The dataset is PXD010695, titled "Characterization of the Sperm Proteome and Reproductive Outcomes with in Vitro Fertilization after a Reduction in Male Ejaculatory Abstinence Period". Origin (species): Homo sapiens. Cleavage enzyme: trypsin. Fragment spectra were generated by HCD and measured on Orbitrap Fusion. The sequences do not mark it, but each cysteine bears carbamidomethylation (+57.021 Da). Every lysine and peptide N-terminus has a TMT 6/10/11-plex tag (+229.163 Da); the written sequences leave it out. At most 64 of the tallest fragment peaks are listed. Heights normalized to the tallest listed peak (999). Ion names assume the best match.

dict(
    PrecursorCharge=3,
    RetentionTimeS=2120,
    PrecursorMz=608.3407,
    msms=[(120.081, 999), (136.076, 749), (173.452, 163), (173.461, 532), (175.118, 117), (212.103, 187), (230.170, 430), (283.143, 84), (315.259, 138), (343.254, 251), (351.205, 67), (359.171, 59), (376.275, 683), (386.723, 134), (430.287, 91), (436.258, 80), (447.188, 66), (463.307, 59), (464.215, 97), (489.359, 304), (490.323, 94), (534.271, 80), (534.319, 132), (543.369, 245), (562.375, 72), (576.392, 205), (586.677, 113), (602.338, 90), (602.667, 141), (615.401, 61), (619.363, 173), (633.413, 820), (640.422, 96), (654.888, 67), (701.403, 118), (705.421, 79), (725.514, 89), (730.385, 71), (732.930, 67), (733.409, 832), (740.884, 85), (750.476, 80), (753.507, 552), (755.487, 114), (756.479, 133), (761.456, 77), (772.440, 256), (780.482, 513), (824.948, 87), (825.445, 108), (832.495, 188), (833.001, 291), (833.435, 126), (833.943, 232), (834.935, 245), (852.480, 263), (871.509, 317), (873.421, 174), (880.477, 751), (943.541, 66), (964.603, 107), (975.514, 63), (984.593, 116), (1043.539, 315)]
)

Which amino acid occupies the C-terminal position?
Residue: lysine (K).

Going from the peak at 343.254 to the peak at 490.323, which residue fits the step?
The residue matching the gap of 147.069 is phenylalanine (F), residue mass 147.068.

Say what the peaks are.
y1+ +K (376.275); y2+ +L (489.359); y3+ +S (576.392); y4+ +G (633.413); y5+ +F (780.482); y6+ +Y (943.541); y10++ (740.884); b1+ +L (343.254); b2+ +F (490.323); b3+ +E (619.363); b4+ +N (733.409); b5+ +F (880.477); b6+ +Y (1043.539); y4-H2O+ (615.401); a1+ (315.259); a5+ (852.480); parent-H2O+++ (602.338); parent-NH3+++ (602.667); imm F (120.081); imm Y (136.076); intact tag (230.170)

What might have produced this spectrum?
LFENFYFGSLK (90%)

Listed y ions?
y1, y2, y3, y4, y5, y6 and y10.